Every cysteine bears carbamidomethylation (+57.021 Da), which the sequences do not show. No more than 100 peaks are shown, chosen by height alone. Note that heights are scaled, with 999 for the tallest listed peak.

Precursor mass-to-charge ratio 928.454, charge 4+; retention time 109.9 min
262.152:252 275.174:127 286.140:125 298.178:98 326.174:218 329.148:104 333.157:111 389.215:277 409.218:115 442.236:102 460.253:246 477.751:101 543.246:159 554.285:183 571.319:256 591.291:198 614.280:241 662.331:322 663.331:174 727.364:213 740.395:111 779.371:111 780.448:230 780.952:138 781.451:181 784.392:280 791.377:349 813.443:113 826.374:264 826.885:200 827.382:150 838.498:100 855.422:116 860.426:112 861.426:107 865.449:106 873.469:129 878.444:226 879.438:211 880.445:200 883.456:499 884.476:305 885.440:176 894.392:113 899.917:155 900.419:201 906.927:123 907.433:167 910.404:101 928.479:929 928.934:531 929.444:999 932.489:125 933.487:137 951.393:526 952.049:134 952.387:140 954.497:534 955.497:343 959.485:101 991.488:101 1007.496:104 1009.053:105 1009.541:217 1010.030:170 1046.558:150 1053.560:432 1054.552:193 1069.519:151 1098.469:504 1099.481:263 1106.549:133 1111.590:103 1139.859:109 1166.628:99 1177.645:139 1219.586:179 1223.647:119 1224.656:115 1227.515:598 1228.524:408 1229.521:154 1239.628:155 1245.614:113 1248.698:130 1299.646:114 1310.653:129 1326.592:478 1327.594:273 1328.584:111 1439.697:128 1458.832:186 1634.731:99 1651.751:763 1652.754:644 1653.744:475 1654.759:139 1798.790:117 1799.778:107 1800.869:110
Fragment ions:
275.174	y3 +AGK
389.215	y4 +N
460.253	y5 +A
591.291	y6 +M
662.331	y7 +A
791.377	y8 +E
951.393	y9 +C
1098.469	y10 +F
1227.515	y11 +E
1326.592	y12 +V
1439.697	y13 +I
1651.751	y15 +PD
826.374	y15++
1798.790	y16 +F
899.917	y16++
286.140	b3 +DVA
543.246	b5 +QE
614.280	b6 +A
727.364	b7 +L
784.392	b8 +G
883.456	b9 +V
954.497	b10 +A
1053.560	b11 +V
1166.628	b12 +I
1223.647	b13 +G
1634.731	y15-NH3
865.449	b9-H2O
326.174	internal PDI
329.148	internal AQE
333.157	internal GQF
554.285	internal PDIVE
663.331	y7 13C
900.419	y16++ 13C
955.497	b10 13C
1099.481	y10 13C
1224.656	b13 13C
1228.524	y11 13C
1229.521	y11 13C2
1327.594	y12 13C
1652.754	y15 13C
1653.744	y15 13C2
1654.759	y15 13C3
Best match: DVAQEALGVAVIGIDEGQFFPDIVEFCEAMANAGK
Match probability: 99%
Modified residues: only the fixed ones
Molecular formula: C164H252N40O54S2
Calculated monoisotopic mass: 3709.7644 Da
Explained intensity: 53%
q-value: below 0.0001
Taxon: Homo sapiens
Precursor neutral mass: 3709.787 Da

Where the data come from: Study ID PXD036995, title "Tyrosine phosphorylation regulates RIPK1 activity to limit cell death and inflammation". Organism(s): Homo sapiens. The study asks how tyrosine phosphorylation of RIPK1 regulates TNF-induced cell death and inflammation. For the proteomics part, Flag-tagged human RIPK1 was overexpressed in HEK293T cells and immunoprecipitated to identify associated proteins, including candidate kinases, by LC-MS/MS of excised gel bands. Sample details: strain: HEK293T; material: cells; genotype: overexpression of Flag-tagged human RIPK1; treatment: anti-Flag pull-down of Flag-RIPK1; extract: anti-Flag immunoprecipitate, in-gel tryptic digest. Proteins were subjected to digestion with trypsin. Peptides were fragmented with HCD and the spectra were recorded on Orbitrap Fusion.